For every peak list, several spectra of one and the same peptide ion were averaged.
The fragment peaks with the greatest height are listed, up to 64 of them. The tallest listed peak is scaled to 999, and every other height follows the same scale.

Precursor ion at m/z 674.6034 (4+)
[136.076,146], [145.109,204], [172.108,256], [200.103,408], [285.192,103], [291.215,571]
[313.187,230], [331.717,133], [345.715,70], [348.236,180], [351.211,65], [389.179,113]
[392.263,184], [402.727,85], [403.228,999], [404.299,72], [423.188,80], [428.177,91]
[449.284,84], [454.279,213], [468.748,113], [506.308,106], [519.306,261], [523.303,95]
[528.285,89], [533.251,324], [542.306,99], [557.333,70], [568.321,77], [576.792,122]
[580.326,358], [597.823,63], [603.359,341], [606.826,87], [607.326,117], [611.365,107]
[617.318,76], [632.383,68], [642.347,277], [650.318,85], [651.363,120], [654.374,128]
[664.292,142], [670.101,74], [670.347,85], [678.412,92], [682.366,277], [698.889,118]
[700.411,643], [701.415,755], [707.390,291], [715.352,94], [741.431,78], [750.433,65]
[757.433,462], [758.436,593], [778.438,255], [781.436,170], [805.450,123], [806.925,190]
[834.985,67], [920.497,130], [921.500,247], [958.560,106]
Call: [iTRAQ4plex]-K[iTRAQ4plex]C[Carbamidomethyl]LDMFSELAENK[iTRAQ4plex]ENYK[iTRAQ4plex]
Match confidence: 99%
Modified residues: an iTRAQ 4-plex tag on the N-terminus, an iTRAQ 4-plex tag on K1, carbamidomethylation on C2, an iTRAQ 4-plex tag on K13 and an iTRAQ 4-plex tag on K17
Molecular formula: C107[13C]12H191N27[15N]4O35S2
Calculated monoisotopic mass: 2694.3844 Da
Cleavages seen: 10 of 16
Interpreted peaks: 136.076 (Y immonium); 145.109 (cleaved tag); 291.215 (y1); 345.715 (b3++); 403.228 (b4++); 454.279 (y2); 468.748 (b5++); 542.306 (y6++); 568.321 (y3); 576.792 (b7-H2O++); 597.823 (y7-H2O++); 606.826 (y7++); 607.326 (y7++ M+1); 642.347 (y8++); 650.318 (b8++); 670.101 (parent-H2O++++); 670.347 (parent-NH3++++); 698.889 (y9++); 805.450 (b4)

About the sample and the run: This sample is of Plasmodium falciparum origin. Fragmentation technique: HCD.